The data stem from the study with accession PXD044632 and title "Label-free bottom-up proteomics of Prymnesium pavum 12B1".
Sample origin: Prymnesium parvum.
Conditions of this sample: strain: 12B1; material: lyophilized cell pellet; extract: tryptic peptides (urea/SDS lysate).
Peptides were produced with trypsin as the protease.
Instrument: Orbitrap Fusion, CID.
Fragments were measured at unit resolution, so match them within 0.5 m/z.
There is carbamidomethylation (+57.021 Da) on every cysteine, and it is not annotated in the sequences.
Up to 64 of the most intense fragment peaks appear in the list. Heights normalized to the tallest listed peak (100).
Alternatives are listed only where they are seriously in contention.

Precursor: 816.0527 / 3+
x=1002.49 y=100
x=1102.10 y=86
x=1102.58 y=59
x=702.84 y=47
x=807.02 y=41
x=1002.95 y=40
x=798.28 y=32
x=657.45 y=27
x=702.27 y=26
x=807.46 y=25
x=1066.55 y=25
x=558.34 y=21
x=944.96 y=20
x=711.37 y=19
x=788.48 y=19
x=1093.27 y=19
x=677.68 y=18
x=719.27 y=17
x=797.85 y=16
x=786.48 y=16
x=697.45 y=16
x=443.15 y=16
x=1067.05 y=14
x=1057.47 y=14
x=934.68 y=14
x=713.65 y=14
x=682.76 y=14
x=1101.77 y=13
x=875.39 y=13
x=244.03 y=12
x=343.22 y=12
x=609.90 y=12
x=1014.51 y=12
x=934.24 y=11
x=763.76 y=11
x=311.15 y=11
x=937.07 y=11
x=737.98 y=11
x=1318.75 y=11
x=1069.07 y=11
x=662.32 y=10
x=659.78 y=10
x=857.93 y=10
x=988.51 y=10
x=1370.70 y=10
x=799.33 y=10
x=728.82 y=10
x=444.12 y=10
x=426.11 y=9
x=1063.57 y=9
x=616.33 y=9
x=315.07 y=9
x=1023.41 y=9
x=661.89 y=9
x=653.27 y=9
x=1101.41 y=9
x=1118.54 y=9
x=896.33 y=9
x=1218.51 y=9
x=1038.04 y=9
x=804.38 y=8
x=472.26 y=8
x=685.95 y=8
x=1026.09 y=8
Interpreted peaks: y3 +VPK (343.22), y5 +SQ (558.34), y6 +V (657.45), y7 +M (788.48), y8 +S (875.39), y19^2 (1002.49), y20^2 +A (1038.04), y21^2 +G (1066.55), b3 +DQA (315.07), b5 +GA (443.15), b7 +PI (653.27), b15^2 (728.82), b16^2 +D (786.48), b20^2 (988.51), b19^2 or y18-H2O^2 (944.96), b22-H2O^2 or y22-H2O^2 (1093.27), y22^2 or b22^2 (1102.10)
Leading candidate: DQAGAPISGVDKDAMDSMVSQVPK
Chance of being right: 99%
Monoisotopic mass: 2445.1516 Da
Bonds covered: 11 of 23
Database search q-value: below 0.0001
Organism: Prymnesium parvum
Order taken from the database: D1-A3, P6-I7, S8-M15, V22-K24